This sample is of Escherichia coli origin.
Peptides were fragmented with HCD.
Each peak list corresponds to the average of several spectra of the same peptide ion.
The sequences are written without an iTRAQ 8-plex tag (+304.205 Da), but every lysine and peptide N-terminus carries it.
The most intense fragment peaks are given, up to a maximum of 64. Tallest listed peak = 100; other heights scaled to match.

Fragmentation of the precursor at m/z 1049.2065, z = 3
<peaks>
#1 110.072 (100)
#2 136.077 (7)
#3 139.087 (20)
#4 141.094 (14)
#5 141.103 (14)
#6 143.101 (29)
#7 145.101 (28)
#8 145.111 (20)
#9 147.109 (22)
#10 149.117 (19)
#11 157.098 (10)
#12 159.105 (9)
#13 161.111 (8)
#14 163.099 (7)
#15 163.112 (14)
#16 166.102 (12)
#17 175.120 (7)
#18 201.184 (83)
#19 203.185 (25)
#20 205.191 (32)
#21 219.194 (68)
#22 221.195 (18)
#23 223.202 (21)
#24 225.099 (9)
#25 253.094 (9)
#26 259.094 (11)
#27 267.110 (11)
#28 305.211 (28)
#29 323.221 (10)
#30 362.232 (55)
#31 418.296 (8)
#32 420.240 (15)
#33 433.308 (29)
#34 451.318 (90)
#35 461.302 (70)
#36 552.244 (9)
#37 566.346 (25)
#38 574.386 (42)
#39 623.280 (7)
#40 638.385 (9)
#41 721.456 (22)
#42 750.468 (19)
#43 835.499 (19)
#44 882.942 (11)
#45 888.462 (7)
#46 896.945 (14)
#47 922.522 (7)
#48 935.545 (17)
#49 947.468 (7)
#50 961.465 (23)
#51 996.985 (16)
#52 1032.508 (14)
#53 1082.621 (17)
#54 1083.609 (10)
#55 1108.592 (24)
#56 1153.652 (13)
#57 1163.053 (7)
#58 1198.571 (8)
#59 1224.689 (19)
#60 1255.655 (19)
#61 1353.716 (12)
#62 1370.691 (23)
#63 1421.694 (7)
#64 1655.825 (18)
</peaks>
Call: GVLFNSGEFN(deam)GLDHEAAFNAIADK, 0.99
Mods: deamidation on N10
Chemical formula: C127[13C]14H213N35[15N]2O44
Calculated monoisotopic mass: 3144.5978 Da
Explained intensity: 58%
Taxon: Escherichia coli
Peak identities: 110.07 = imm(H); 225.10 = DH-CO internal; 253.09 = DH internal; 267.11 = HE internal; 305.21 = whole tag; 362.23 = b1; 433.31 = a2; 451.32 = y1; 461.30 = b2; 566.35 = y2; 574.39 = b3; 721.46 = b4; 750.47 = y4; 835.50 = b5; 888.46 = y14²⁺; 896.95 = b14²⁺; 922.52 = b6; 935.55 = y6; 961.47 = b15²⁺; 996.99 = b16²⁺; 1032.51 = b17²⁺; 1082.62 = y7; 1083.61 = y7 13C; 1108.59 = b8; 1153.65 = y8; 1163.05 = b19²⁺; 1198.57 = b20²⁺; 1224.69 = y9; 1255.66 = b9; 1353.72 = y10; 1370.69 = b10; 1655.83 = b13